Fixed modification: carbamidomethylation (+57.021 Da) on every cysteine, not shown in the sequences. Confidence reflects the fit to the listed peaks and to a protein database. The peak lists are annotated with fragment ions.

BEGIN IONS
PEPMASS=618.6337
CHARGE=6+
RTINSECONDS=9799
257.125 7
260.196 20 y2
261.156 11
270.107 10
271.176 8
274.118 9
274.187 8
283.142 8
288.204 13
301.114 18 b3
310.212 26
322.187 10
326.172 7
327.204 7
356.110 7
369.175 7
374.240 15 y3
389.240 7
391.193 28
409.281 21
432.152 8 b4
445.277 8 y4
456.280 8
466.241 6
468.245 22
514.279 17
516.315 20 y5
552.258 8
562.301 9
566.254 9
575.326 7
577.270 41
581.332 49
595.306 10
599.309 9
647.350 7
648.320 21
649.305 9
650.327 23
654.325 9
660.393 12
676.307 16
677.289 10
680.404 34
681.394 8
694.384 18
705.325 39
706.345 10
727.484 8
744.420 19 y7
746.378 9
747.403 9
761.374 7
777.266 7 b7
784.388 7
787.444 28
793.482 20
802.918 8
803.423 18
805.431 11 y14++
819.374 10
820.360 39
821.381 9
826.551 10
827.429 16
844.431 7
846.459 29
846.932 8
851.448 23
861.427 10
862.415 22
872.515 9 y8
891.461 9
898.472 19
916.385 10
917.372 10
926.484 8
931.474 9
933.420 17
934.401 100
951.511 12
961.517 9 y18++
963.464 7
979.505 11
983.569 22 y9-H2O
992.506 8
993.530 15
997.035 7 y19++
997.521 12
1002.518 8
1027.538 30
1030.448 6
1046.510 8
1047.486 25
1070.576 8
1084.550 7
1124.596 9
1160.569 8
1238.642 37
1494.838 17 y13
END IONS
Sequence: NADMSEEMQEDAIHIAAGAIDKHDLEKDIAANIK - 90%
Formula: C155H252N44O57S2
Monoisotopic mass: 3705.7614 Da
Bond coverage: 13 of 33
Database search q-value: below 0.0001
Protein: Dynein light chain (DLC, Q94758)
Position in protein: 10-43
Taxon: Schistosoma mansoni
Neutral mass: 3705.759 Da

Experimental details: The sample under study is from Schistosoma mansoni. Recorded for this sample: material: male posterior third (back end); time: adult, 45 days after mouse infection; sex: male. Digestion protease: trypsin.